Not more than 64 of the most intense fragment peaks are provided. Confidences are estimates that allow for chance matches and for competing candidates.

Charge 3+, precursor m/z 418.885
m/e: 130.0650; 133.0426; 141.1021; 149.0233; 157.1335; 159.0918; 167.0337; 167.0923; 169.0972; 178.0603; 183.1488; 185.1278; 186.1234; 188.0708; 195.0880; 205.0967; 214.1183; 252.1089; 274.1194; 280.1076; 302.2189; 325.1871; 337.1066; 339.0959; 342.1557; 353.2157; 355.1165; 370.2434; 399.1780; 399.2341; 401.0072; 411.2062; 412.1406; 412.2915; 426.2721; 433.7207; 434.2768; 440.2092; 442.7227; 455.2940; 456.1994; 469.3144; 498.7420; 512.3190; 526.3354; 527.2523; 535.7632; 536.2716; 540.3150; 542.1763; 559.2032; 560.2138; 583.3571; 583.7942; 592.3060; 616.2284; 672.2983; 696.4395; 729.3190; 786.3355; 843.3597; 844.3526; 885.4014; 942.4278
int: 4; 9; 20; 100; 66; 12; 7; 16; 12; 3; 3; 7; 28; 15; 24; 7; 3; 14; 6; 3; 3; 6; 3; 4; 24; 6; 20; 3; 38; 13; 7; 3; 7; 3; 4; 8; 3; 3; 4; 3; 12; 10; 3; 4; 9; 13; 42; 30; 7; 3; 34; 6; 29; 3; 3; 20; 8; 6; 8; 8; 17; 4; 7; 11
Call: AIK(+57.02)VNLC(+57.02)GHW (prob. 90%)
Backbone bonds with an ion: 9 of 9; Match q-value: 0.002; Protein match: ADAMTS-like protein 2 (Adamtsl2, Q7TSK7); Residues: 933-942; Residues whose order the peaks leave open: none
Peak assignments: 157.1335 -> a2; 535.7632 -> y8²⁺; 399.1780 -> y3; 559.2032 -> y4; 583.3571 -> b5; 186.1234 -> internal VN-CO; 342.1557 -> y2; 195.0880 -> internal GH; 355.1165 -> internal C(+57.02)GH; 167.0923 -> internal GH-CO; 399.2341 -> internal K(+57.02)VN; 527.2523 -> y8-NH3²⁺; 159.0918 -> imm W; 469.3144 -> b4; 133.0426 -> imm C(cam); 786.3355 -> y6; 672.2983 -> y5; 205.0967 -> y1; 885.4014 -> y7; 185.1278 -> b2; 274.1194 -> internal LC(+57.02); 696.4395 -> b6; 353.2157 -> b3-NH3; 512.3190 -> internal IK(+57.02)VN; 583.7942 -> y9-NH3²⁺; 592.3060 -> y9²⁺; 280.1076 -> y4²⁺; 214.1183 -> internal VN; 370.2434 -> b3

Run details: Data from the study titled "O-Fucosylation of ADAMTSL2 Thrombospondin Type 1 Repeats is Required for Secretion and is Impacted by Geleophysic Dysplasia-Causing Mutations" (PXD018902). The material is from Mus musculus. Experimental condition: strain: HEK293T (expression host); material: purified recombinant ADAMTSL2-Myc-6xHis protein. The digestion used chymotrypsin. Note that the data were acquired on Q Exactive with HCD fragmentation.